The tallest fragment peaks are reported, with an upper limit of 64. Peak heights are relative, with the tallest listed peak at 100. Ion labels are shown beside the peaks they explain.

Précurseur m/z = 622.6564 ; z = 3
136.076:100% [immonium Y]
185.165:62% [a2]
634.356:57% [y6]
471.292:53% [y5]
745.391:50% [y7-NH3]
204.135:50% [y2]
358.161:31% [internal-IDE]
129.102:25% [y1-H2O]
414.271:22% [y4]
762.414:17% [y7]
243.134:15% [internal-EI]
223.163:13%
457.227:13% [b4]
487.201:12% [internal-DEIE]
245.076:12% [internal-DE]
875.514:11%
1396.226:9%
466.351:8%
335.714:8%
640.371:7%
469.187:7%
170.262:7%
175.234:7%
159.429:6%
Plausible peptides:
1. VIDEIEYELQYGPLGK: fairly confident, 90%
Elemental formula: C86H132N18O28
Calculated mass: 1864.9458 Da
Intensity explained: 86%
From protein: Putative cyclase/dehydrase (NVIE_000480, A0A060HKW7)
Species: Nitrososphaera viennensis
Observed mass: 1864.947 Da
Order not fixed by the main ion series: V1-E4, I5-L9, P13-L14, G15-K16

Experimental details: Material from Nitrososphaera viennensis EN76 was analysed. Conditions of this sample: strain: EN76; material: cells; treatment: copper limitation (TETA chelator); time: 13 days; extract: TRIzol protein extract. The peptides come from proteins digested with trypsin. Acquisition was done on Q Exactive Plus. Fragment m/z values are singly charged equivalents where a charge could be assigned, and as recorded otherwise.